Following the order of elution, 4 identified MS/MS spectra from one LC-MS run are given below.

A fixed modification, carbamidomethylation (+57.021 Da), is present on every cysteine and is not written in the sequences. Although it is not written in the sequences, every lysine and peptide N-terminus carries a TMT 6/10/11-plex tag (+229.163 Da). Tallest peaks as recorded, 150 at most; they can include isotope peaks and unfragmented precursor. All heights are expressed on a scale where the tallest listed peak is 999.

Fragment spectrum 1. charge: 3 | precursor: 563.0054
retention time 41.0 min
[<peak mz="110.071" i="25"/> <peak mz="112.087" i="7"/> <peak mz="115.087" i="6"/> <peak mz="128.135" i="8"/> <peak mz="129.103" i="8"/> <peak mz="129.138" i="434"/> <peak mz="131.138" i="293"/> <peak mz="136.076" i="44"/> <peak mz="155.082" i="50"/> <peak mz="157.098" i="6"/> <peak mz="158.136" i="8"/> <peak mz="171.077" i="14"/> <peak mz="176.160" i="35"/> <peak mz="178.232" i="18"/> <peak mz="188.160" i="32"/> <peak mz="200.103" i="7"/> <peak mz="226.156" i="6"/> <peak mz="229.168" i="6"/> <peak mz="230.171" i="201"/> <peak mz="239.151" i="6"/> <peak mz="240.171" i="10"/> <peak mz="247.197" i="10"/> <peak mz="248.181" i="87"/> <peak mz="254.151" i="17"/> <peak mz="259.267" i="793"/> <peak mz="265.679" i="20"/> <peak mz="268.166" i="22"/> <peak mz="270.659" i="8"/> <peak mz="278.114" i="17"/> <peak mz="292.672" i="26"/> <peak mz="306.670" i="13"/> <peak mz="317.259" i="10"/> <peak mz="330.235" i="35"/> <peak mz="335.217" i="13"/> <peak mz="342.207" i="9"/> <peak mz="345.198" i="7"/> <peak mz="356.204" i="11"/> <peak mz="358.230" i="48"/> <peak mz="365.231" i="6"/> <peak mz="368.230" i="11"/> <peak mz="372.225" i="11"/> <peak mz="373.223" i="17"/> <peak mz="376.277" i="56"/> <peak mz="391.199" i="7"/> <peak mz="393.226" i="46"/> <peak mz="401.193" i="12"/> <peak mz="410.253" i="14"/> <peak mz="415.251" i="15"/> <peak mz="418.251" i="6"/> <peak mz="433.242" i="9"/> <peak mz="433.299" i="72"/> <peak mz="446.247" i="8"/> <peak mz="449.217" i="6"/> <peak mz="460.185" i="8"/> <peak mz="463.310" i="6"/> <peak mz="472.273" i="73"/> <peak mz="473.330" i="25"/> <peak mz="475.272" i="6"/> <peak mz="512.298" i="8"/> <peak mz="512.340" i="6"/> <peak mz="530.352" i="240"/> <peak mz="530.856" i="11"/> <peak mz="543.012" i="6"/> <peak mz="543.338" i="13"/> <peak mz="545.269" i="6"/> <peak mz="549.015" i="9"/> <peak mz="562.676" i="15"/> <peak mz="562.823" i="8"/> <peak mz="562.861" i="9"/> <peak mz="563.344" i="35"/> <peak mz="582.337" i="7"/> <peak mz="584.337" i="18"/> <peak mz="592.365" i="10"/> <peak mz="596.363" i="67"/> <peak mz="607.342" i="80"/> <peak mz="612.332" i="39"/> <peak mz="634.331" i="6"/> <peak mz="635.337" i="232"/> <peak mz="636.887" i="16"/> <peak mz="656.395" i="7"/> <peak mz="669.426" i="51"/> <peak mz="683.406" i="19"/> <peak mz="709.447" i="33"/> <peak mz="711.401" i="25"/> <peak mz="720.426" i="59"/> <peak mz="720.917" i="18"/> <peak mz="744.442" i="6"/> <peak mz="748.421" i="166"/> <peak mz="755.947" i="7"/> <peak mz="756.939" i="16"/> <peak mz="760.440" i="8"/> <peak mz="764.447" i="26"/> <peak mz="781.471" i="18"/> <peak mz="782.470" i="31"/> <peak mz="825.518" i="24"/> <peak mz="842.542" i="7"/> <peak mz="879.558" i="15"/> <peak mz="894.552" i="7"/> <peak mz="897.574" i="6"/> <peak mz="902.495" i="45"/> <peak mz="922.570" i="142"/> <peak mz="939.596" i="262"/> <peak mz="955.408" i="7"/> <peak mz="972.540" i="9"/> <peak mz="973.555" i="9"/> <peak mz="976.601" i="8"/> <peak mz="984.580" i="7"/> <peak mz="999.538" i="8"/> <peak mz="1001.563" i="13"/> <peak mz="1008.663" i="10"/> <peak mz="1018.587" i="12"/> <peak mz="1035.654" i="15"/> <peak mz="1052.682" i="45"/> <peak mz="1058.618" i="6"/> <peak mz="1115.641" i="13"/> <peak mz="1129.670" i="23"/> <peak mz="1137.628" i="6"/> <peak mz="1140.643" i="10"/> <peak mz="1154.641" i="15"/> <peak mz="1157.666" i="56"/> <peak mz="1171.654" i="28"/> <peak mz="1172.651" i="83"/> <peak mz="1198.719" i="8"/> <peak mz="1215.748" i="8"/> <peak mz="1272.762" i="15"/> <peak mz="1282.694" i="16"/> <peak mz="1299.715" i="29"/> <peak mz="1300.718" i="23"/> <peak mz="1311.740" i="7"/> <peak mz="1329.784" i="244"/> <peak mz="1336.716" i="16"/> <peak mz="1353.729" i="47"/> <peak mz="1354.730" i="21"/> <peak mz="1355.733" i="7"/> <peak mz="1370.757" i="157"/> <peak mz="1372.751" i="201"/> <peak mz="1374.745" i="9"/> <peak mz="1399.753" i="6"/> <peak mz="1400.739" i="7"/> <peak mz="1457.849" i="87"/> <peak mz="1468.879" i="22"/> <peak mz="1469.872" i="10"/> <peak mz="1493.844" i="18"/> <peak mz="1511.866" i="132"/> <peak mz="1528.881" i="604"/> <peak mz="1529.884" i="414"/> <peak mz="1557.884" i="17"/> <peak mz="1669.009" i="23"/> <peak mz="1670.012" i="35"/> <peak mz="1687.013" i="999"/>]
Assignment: QGGYIPGVRPGK, probability 0.99
PTMs: only the fixed ones | Mass error: -2.3 ppm | Share of listed intensity explained: 51% | Organism: Bacillus subtilis | Neutral mass: 1685.994 Da | Order not fixed by the main ion series: none
Peak identities:
376.277,y1 +K
433.299,y2 +G
530.352,y3 +P
265.679,y3^2
842.542,y6 +GVR
939.596,y7 +P
1052.682,y8 +I
1215.748,y9 +Y
1272.762,y10 +G
636.887,y10^2
1329.784,y11 +G
358.230,b1 +Q
415.251,b2 +G
472.273,b3 +G
635.337,b4 +Y
748.421,b5 +I
902.495,b7 +PG
1001.563,b8 +V
1157.666,b9 +R
1311.740,b11 +PG
512.340,y3-H2O
669.426,y4-NH3
335.217,y4-NH3^2
825.518,y6-NH3
922.570,y7-NH3
1035.654,y8-NH3
1198.719,y9-NH3
1140.643,b9-NH3
330.235,a1
607.342,a4
720.426,a5
1129.670,a9
1687.013,p
254.151,int PGV
268.166,int IPG
278.114,int GGY
391.199,int GGYI
410.253,int PGVR
112.087,imm(R-NH3)
136.076,imm(Y)
230.171,tag ion
128.135,reporter ion
129.138,reporter ion
131.138,reporter ion
Another precursor seems to contribute: TSGHVPGIIYGK/3 at m/z 563.00, with b2 418.251, b3 475.272, y3 596.363, b4 612.332, y4 709.447, b5 711.401, y6 879.558, y7 976.601

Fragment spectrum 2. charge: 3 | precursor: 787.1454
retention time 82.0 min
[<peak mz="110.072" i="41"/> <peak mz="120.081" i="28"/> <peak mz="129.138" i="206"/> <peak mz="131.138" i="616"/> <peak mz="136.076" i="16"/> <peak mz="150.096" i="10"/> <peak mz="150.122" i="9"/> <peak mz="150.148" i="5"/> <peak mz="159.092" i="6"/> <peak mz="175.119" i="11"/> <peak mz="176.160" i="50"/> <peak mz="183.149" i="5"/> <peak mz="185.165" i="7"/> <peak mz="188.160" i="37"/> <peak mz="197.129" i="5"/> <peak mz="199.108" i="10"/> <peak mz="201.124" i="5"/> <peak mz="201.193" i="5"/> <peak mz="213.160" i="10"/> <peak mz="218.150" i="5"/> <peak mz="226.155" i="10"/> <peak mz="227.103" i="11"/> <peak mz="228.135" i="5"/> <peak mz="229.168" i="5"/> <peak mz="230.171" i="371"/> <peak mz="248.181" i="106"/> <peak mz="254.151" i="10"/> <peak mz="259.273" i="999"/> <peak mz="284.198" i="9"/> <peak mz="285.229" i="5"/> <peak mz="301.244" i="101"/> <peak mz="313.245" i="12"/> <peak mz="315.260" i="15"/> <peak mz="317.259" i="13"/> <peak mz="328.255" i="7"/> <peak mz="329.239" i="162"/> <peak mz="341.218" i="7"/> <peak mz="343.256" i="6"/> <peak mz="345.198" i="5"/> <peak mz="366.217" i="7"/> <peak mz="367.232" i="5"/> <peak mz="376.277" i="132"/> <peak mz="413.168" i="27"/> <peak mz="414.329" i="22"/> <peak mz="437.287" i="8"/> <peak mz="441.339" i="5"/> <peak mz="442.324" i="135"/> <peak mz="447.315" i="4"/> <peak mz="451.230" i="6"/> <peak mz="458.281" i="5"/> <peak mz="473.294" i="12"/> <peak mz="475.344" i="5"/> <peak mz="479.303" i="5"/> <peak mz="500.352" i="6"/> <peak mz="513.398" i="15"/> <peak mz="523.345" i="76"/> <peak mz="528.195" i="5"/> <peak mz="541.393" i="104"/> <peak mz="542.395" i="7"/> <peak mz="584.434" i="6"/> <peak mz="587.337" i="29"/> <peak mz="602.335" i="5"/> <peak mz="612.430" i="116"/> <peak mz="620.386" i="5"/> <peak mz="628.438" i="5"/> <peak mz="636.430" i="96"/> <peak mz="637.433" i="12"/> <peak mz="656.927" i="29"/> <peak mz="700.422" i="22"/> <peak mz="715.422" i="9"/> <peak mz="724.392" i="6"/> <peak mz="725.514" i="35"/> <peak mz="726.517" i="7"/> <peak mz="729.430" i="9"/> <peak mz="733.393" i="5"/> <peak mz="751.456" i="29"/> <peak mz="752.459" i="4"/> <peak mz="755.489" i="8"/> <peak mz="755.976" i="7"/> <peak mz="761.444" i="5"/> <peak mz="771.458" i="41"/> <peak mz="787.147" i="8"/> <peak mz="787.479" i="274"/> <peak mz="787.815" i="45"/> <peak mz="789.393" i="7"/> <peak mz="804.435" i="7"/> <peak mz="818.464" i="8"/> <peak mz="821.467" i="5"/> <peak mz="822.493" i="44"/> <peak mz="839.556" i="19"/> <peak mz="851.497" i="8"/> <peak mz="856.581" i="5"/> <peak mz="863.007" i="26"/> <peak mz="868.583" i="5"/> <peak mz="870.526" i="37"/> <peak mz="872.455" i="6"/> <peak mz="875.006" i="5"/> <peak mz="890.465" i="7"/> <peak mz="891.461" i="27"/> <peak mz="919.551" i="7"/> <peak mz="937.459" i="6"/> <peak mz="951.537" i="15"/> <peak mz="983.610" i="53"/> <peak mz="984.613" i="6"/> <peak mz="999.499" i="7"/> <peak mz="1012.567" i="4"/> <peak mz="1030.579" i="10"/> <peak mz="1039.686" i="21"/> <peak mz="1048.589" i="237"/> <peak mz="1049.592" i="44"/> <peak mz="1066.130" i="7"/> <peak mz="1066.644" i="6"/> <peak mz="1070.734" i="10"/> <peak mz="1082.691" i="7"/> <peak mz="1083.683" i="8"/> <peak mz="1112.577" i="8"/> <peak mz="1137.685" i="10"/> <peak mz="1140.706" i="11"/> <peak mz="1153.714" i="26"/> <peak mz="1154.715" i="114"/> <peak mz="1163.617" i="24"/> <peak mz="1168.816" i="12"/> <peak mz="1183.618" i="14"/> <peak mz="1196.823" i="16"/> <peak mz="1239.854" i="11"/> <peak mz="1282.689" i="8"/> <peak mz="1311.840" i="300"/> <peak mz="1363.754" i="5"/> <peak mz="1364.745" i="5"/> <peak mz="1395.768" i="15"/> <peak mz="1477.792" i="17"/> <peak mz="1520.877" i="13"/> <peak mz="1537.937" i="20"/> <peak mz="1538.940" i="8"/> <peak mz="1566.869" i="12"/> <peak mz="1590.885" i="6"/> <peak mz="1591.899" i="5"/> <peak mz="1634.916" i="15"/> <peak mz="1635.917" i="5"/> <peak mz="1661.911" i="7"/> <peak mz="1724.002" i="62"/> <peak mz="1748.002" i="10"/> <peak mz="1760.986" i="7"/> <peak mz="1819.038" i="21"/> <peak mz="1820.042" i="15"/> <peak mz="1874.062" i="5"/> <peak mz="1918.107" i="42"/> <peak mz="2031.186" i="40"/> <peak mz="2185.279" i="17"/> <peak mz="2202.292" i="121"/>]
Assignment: VIVAINKDPEADIFK, probability 0.99
PTMs: only the fixed ones | Mass error: +0.5 ppm | Share of listed intensity explained: 56% | Organism: Bacillus subtilis | Neutral mass: 2358.414 Da | Order not fixed by the main ion series: none
Peak identities:
376.277,y1 +K
523.345,y2 +F
636.430,y3 +I
751.456,y4 +D
822.493,y5 +A
951.537,y6 +E
1048.589,y7 +P
1163.617,y8 +D
1520.877,y9 +K
1634.916,y10 +N
1748.002,y11 +I
1819.038,y12 +A
1918.107,y13 +V
2031.186,y14 +I
329.239,b1 +V
442.324,b2 +I
541.393,b3 +V
612.430,b4 +A
725.514,b5 +I
839.556,b6 +N
1196.823,b7 +K
1311.840,b8 +D
1537.937,b10 +PE
1724.002,b12 +AD
1030.579,y7-H2O
301.244,a1
414.329,a2
513.398,a3
584.434,a4
1168.816,a7
787.147,p^3
185.165,int IV-CO
199.108,int PE-CO
213.160,int IV
227.103,int PE
228.135,int IN
284.198,int IVA
413.168,int DPEA
473.294,int KD
587.337,int NKD
700.422,int INKD
120.081,imm(F)
230.171,tag ion
129.138,reporter ion
131.138,reporter ion
542.395,b3+i
637.433,y3+i
726.517,b5+i
752.459,y4+i
1049.592,y7+i
1538.940,b10+i
1635.917,y10+i
1820.042,y12+i

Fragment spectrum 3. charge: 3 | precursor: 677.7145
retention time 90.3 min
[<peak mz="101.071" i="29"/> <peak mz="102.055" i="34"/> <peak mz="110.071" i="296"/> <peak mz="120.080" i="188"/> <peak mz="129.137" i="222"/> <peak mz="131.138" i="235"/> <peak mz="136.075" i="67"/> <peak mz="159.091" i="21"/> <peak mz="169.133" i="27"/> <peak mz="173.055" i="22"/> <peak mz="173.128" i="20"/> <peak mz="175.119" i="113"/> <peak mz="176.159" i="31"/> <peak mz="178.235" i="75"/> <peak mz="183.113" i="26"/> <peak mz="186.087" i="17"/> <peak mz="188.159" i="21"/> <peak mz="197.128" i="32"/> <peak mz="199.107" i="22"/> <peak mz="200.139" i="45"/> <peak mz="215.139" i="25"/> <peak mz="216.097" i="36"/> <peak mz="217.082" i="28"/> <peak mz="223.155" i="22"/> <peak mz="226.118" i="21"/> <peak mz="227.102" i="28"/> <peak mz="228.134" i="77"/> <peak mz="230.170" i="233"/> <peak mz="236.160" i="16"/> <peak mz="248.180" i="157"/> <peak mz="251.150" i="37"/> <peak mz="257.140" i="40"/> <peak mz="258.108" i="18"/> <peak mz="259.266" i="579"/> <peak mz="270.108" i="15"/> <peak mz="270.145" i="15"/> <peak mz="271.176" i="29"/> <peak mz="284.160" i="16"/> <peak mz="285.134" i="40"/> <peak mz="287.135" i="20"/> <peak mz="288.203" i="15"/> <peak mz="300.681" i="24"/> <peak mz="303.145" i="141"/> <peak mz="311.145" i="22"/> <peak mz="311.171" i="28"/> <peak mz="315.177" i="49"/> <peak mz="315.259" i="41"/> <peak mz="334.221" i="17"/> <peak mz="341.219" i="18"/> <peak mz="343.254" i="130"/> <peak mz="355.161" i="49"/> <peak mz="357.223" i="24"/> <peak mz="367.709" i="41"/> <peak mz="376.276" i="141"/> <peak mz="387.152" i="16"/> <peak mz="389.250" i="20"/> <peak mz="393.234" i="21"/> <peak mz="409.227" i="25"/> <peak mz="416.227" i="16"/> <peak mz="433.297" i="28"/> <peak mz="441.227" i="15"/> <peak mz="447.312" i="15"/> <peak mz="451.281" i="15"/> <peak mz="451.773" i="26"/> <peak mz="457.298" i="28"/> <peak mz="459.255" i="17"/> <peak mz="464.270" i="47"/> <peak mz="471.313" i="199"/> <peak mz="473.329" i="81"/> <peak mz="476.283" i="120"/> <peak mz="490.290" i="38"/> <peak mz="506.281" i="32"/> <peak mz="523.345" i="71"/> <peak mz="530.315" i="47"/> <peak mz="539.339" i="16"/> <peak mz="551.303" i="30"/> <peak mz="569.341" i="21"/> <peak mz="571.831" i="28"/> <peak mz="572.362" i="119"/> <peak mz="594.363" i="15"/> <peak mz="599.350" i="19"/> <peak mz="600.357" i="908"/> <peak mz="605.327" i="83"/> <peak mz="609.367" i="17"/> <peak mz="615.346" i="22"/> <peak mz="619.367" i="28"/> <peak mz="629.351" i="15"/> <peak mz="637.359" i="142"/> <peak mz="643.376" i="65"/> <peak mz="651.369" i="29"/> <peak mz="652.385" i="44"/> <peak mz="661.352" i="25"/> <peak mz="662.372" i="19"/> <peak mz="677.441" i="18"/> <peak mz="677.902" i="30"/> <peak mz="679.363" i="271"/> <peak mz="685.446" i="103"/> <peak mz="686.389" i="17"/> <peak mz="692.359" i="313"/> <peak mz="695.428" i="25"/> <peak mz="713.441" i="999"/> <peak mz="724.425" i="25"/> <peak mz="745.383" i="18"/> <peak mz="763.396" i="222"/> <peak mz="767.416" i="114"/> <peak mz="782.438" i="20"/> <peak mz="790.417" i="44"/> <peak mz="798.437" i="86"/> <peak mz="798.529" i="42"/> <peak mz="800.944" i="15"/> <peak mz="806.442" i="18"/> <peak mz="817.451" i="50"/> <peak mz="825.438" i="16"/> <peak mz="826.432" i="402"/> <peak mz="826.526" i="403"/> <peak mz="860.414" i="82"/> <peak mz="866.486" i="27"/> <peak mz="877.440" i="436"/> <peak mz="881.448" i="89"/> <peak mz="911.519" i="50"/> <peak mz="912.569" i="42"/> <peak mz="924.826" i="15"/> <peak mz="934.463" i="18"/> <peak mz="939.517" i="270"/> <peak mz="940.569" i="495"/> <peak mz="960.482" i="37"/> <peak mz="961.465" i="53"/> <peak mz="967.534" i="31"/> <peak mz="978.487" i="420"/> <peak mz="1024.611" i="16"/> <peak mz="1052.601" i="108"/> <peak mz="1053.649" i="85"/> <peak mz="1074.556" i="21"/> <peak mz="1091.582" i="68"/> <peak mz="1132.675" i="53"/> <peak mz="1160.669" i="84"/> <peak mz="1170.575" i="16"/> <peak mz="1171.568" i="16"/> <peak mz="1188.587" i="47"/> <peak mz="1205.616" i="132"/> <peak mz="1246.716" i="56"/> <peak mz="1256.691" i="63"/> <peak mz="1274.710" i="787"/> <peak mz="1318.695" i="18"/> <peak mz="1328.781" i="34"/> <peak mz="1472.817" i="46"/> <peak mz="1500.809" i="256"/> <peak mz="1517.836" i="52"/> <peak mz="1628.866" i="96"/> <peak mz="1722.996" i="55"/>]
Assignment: IQELINLTNASESTIR, probability 0.99
PTMs: only the fixed ones | Mass error: +0.3 ppm | Share of listed intensity explained: 50% | Organism: Bacillus subtilis | Neutral mass: 2030.122 Da | Order not fixed by the main ion series: none
Peak identities:
175.119,y1 +R
288.203,y2 +I
389.250,y3 +T
476.283,y4 +S
605.327,y5 +E
692.359,y6 +S
763.396,y7 +A
877.440,y8 +N
978.487,y9 +T
1205.616,y11 +NL
1318.695,y12 +I
343.254,b1 +I
471.313,b2 +Q
600.357,b3 +E
713.441,b4 +L
826.526,b5 +I
940.569,b6 +N
1053.649,b7 +L
271.176,y2-NH3
459.255,y4-NH3
745.383,y7-H2O
860.414,y8-NH3
960.482,y9-H2O
961.465,y9-NH3
1188.587,y11-NH3
695.428,b4-H2O
315.259,a1
572.362,a3
685.446,a4
798.529,a5
912.569,a6
186.087,int NA
197.128,int LT-H2O
200.139,int IN-CO
215.139,int LT
216.097,int TN
217.082,int SE
228.134,int IN
258.108,int QE
287.135,int TNA
341.219,int LIN
101.071,imm(Q)
102.055,imm(E)
230.170,tag ion
129.137,reporter ion
131.138,reporter ion

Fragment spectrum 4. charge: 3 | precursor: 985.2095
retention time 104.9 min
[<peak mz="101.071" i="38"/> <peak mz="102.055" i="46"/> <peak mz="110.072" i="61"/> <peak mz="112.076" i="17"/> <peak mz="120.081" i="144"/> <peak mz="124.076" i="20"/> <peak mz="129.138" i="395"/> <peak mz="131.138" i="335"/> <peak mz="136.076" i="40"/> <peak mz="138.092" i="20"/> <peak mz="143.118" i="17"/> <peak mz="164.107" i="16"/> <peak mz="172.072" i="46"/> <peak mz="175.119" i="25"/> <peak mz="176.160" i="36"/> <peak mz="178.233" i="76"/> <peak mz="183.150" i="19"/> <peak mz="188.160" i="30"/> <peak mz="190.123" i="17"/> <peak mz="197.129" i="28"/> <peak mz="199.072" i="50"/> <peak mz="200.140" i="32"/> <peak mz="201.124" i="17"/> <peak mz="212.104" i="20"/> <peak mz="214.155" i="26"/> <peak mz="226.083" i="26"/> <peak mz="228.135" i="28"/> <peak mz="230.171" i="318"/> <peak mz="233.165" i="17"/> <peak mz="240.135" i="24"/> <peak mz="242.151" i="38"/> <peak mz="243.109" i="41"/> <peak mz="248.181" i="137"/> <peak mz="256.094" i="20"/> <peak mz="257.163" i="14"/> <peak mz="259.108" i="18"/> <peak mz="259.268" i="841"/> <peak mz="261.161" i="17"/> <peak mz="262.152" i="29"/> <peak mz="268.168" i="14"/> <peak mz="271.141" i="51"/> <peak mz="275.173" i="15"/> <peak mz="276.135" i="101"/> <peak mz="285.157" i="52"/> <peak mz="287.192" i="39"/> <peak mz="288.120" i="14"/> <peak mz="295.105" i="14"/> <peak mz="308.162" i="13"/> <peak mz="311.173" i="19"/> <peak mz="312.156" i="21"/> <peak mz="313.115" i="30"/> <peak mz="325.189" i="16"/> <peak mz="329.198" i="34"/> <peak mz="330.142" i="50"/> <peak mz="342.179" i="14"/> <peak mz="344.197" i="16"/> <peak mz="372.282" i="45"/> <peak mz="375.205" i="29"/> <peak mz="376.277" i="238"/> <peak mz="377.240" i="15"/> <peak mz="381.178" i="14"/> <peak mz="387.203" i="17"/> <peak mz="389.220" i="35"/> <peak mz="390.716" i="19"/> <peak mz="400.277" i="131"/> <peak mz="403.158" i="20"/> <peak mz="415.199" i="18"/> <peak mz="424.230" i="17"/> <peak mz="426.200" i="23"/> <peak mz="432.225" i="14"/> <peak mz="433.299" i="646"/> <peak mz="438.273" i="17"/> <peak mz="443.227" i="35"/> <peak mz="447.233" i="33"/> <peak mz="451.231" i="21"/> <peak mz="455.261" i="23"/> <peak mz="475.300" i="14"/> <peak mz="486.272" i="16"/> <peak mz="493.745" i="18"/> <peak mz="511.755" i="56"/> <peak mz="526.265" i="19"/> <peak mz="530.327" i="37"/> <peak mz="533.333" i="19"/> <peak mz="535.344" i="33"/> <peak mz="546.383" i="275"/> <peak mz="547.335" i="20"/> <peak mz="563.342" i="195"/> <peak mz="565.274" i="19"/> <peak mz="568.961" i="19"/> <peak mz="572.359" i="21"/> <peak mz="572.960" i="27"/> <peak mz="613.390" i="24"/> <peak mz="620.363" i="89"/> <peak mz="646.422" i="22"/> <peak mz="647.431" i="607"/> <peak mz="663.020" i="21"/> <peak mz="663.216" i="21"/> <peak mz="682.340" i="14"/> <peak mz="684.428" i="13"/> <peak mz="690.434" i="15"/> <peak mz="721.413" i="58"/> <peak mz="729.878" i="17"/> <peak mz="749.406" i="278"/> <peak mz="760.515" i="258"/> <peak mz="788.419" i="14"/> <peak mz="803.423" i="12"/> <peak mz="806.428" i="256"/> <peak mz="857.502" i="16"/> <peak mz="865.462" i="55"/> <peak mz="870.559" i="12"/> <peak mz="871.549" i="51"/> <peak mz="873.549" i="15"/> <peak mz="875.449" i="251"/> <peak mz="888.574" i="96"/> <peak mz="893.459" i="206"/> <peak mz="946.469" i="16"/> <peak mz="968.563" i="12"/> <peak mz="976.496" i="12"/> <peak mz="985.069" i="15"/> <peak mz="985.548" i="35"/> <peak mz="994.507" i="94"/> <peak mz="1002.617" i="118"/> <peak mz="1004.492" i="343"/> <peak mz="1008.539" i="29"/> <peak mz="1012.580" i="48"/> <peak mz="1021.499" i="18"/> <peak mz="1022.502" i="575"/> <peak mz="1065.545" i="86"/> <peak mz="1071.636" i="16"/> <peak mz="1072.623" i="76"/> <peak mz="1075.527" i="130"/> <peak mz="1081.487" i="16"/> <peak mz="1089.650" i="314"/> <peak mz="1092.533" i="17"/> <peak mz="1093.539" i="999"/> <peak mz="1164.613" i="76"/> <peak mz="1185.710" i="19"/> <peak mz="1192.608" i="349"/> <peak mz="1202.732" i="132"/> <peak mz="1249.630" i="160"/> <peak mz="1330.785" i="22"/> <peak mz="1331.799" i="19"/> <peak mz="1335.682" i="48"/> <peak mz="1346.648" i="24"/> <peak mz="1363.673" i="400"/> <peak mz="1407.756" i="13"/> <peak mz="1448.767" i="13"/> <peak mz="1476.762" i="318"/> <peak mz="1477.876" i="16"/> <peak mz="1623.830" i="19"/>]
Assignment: GIYGEGSEAVGNIFQISNQITLGK, probability 0.99
PTMs: only the fixed ones | Mass error: +3.5 ppm | Share of listed intensity explained: 79% | Organism: Bacillus subtilis | Neutral mass: 2952.607 Da | Order not fixed by the main ion series: none
Peak identities:
376.277,y1 +K
433.299,y2 +G
546.383,y3 +L
647.431,y4 +T
760.515,y5 +I
888.574,y6 +Q
1002.617,y7 +N
1089.650,y8 +S
1202.732,y9 +I
1330.785,y10 +Q
287.192,b1 +G
400.277,b2 +I
563.342,b3 +Y
620.363,b4 +G
749.406,b5 +E
806.428,b6 +G
893.459,b7 +S
1022.502,b8 +E
1093.539,b9 +A
1192.608,b10 +V
1249.630,b11 +G
1363.673,b12 +N
1476.762,b13 +I
1623.830,b14 +F
870.559,y6-H2O
871.549,y6-NH3
1071.636,y8-H2O
1072.623,y8-NH3
1185.710,y9-NH3
788.419,b6-H2O
875.449,b7-H2O
1004.492,b8-H2O
1075.527,b9-H2O
1346.648,b12-NH3
372.282,a2
535.344,a3
721.413,a5
865.462,a7
994.507,a8
1065.545,a9
1164.613,a10
1335.682,a12
1448.767,a13
172.072,int GN
200.140,int NI-CO
201.124,int IS
214.155,int QI-CO
228.135,int NI
233.165,int IF-CO
242.151,int QI
243.109,int NQ
261.161,int IF
271.141,int VGN
276.135,int FQ
285.157,int GNI
288.120,int SEA
330.142,int SNQ
342.179,int AVGN
375.205,int NIF
389.220,int IFQ
432.225,int GNIF
443.227,int QISN
101.071,imm(Q)
102.055,imm(E)
120.081,imm(F)
136.076,imm(Y)
230.171,tag ion
129.138,reporter ion
131.138,reporter ion
1331.799,y10+i

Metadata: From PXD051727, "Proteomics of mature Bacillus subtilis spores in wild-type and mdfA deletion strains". Species sampled: Bacillus subtilis PY79. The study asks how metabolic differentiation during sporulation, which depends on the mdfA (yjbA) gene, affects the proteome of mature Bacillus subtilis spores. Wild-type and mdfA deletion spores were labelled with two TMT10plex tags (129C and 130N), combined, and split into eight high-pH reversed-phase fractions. The sample: strain: PY79; material: mature spores; extract: high pH reversed-phase peptide fraction; fraction: 6. Digest: trypsin. The data come from Orbitrap Fusion.